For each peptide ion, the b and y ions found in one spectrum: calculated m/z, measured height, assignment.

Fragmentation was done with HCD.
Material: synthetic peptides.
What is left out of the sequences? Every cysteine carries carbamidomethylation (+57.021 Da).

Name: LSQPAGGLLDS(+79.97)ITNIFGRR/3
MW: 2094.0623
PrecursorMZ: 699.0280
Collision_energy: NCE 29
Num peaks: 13
175.119 4 y1
201.123 4 b2
329.182 4 b3
488.788 2 y8^2+
629.801 4 y10^2+
686.343 8 y11^2+
742.885 4 y12^2+
771.395 8 y13^2+
799.906 15 y14^2+
883.951 100 y16^2+
976.569 3 y8
991.496 8 y18^2+
1143.567 4 y9

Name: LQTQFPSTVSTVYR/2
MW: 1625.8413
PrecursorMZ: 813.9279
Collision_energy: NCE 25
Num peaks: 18
175.119 3 y1
242.150 20 b2
338.182 4 y2
343.198 6 b3
437.251 2 y3
471.256 6 b4
505.269 2 y9^2+
578.803 5 y10^2+
618.325 15 b5
625.330 8 y5
693.357 7 y12^2+
724.399 4 y6
825.446 2 y7
912.479 4 y8
1009.531 100 y9
1156.600 32 y10
1284.658 15 y11
1385.706 27 y12

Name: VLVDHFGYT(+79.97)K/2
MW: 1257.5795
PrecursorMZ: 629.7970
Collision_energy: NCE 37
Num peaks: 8
147.113 40 y1
213.160 100 b2
312.228 4 b3
564.314 13 b5
695.280 5 y5
711.382 8 b6
768.404 12 b7
931.467 11 b8

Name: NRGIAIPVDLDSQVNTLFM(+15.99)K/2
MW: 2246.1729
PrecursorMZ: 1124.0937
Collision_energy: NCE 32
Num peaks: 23
147.113 4 y1
271.151 7 b2
294.148 25 y2
441.217 22 y3
512.294 18 b5
554.301 11 y4
625.378 100 b6
655.348 7 y5
690.367 4 b13^2+
739.902 5 b14^2+
769.391 11 y6
821.499 13 b8
847.447 13 b16^2+
868.460 4 y7
936.526 42 b9
1049.610 9 b10
1164.637 27 b11
1251.669 4 b12
1311.661 5 y11
1379.728 7 b13
1478.796 5 b14
1592.839 4 b15
1622.809 5 y14

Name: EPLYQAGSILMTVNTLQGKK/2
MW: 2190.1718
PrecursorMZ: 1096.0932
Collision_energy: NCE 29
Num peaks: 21
147.113 10 y1
332.229 13 y3
340.187 20 b3
460.288 12 y4
503.250 25 b4
631.309 16 b5
702.346 18 b6
788.462 31 y7
844.972 17 y16^2+
887.531 13 y8
926.503 27 y17^2+
959.483 17 b9
988.579 39 y9
1031.572 48 y19^2+
1119.619 62 y10
1232.703 87 y11
1345.787 30 y12
1432.819 25 y13
1489.841 100 y14
1560.878 94 y15
1688.936 34 y16

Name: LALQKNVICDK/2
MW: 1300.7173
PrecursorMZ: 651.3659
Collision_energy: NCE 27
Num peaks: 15
147.113 33 y1
185.128 7 b2
262.140 42 y2
384.242 6 b7^2+
422.170 100 y3
520.800 7 b9^2+
535.254 59 y4
554.366 17 b5
634.323 26 y5
668.409 11 b6
748.366 61 y6
767.477 43 b7
880.561 65 b8
1040.592 24 b9
1155.619 38 b10

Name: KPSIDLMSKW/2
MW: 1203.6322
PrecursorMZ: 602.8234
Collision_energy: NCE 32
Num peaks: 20
205.097 56 y1
226.155 34 b2
313.187 10 b3
333.192 39 y2
420.224 24 y3
426.271 7 b4
436.731 5 b8^2+
500.778 12 b9^2+
538.776 22 y9^2+
541.298 24 b5
551.265 15 y4
654.382 34 b6
664.349 12 y5
779.376 20 y6
785.423 73 b7
872.455 100 b8
892.460 10 y7
979.492 22 y8
1000.550 32 b9
1076.544 51 y9

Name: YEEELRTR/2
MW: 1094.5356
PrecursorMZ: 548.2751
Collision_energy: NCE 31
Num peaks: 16
175.119 33 y1
273.180 39 y4^2+
276.167 14 y2
293.113 49 b2
337.701 34 y5^2+
402.222 100 y6^2+
422.156 9 b3
432.268 2 y3
466.743 28 y7^2+
545.352 16 y4
551.198 10 b4
674.394 4 y5
803.437 22 y6
820.384 13 b6
921.431 14 b7
932.480 8 y7

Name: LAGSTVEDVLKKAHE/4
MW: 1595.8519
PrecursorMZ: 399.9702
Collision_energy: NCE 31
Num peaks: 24
148.060 9 y1
185.128 24 b2
242.150 22 b3
285.119 26 y2
306.677 4 y5^2+
329.182 5 b4
356.156 15 y3
363.219 15 y6^2+
389.884 2 y10^3+
412.753 26 y7^2+
430.230 13 b5
438.254 7 b13^3+
470.267 50 y8^2+
484.251 25 y4
534.788 100 y9^2+
584.322 20 y10^2+
612.346 31 y5
634.846 5 y11^2+
678.362 3 y12^2+
706.873 4 y13^2+
725.430 21 y6
824.499 4 y7
939.526 4 y8
1068.568 2 y9